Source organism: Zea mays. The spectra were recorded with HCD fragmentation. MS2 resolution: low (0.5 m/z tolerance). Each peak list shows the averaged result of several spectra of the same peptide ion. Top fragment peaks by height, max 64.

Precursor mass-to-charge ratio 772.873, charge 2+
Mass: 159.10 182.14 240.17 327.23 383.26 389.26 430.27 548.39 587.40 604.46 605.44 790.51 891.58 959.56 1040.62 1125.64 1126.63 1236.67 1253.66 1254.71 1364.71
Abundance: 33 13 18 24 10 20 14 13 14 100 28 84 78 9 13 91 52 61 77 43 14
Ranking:
1. YQQSFTWGGTEIK (prob. 0.99)
Molecular formula: C71H101N17O22; Monoisotopic mass: 1543.7307 Da; Explained intensity: 86%; Residues whose order the peaks leave open: Y1-Q2, S4-F5, G8-T10, E11-K13
Peak assignments: 389.26 y3+, 604.46 y6+, 790.51 y7+, 891.58 y8+, 1125.64 y10+, 1253.66 y11+, 587.40 y6-NH3+, 1236.67 y11-NH3+, 1364.71 y12-NH3+, 159.10 immonium W, 605.44 y6+ M+1, 1126.63 y10+ M+1, 1254.71 y11+ M+1